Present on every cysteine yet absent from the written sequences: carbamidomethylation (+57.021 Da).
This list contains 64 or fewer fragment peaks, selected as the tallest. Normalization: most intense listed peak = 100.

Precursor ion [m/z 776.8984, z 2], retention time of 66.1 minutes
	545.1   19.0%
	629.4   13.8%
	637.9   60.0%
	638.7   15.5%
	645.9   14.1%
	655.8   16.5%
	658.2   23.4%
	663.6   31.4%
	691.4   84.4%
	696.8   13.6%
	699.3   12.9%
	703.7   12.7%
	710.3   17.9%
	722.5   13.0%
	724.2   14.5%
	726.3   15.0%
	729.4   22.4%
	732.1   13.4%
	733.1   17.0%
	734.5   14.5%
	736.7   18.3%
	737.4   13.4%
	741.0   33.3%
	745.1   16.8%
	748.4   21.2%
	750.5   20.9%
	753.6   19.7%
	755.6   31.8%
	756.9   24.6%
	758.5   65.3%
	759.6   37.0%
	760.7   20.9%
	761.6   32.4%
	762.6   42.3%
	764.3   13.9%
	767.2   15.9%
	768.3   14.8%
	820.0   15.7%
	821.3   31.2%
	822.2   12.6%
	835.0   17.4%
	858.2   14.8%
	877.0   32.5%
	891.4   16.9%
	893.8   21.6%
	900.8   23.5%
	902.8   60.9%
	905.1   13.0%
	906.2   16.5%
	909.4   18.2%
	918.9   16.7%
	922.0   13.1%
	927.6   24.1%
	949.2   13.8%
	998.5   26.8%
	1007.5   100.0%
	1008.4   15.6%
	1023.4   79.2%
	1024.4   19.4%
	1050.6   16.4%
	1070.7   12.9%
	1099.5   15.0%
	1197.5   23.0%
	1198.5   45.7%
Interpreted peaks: no ion series assigned
Assignment: no peptide assigned
Observed mass: 1551.782 Da

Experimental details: Proteins were cut into peptides with trypsin. Spectra were acquired by CID fragmentation. The fragment scans are low resolution (about ±0.5 m/z).